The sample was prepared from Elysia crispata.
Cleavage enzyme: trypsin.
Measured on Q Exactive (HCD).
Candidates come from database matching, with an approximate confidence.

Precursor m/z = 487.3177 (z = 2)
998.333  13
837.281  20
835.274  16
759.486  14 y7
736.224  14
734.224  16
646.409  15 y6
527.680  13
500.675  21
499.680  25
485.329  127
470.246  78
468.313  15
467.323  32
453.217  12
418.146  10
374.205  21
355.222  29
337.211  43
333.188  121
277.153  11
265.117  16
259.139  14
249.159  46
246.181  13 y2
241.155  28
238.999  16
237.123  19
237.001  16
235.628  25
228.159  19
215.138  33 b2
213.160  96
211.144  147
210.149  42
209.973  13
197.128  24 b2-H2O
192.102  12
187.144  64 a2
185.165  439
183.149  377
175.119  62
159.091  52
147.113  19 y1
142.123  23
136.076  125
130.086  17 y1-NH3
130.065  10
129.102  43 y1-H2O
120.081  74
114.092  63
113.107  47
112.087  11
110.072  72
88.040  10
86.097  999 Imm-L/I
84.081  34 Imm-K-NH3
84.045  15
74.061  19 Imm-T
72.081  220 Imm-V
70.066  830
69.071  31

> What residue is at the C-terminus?
The residue is lysine (K).

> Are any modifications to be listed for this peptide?
No, there is none to report.

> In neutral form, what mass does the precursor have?
Using (m/z − 1.00728) × 2, the mass is 972.621 Da.

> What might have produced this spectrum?
ITLTSLVVK
Est. probability: 98%

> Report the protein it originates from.
Uncharacterized protein (RRG08_053980, A0AAE1CQP3), residues 33 to 41.